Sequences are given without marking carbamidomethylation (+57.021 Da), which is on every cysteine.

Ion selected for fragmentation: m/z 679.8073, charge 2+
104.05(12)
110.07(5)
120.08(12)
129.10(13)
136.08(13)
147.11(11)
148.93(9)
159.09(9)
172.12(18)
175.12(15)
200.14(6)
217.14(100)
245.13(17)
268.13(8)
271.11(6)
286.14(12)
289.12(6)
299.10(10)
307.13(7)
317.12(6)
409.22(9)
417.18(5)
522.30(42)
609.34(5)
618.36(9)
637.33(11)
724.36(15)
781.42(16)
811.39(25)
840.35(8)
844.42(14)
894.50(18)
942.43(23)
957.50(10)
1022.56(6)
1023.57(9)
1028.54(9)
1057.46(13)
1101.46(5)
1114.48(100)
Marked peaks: 175.12 y(1) +R | 409.22 y(3) +FS | 522.30 y(4) +I | 637.33 y(5) +D | 724.36 y(6) +S | 811.39 y(7) +S | 942.43 y(8) +M | 1057.46 y(9) +D | 1114.48 y(10) +G | 245.13 b(2) +MI | 417.18 b(4) +GD | 217.14 a(2) | 286.14 internal IGD | 104.05 imm M | 120.08 imm F
Interpretation: MIGDMSSDIFSR
ID confidence: almost certain, 99%
Precursor error: -0.4 ppm
Explained intensity: 64%
Protein match: Phosphoserine aminotransferase (serC, A0A2D3L5L3)
Location: 163-174
Protein's organism: Prevotella intermedia
Measured neutral mass: 1357.600 Da
Stretches of unproven order: M1-I2, F10-S11

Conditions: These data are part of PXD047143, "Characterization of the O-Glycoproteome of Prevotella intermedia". The sample is from Prevotella intermedia ATCC 25611 = DSM 20706. Recorded for this sample: strain: ATCC 25611. The protease here was trypsin. Acquisition was done on Orbitrap Fusion Lumos.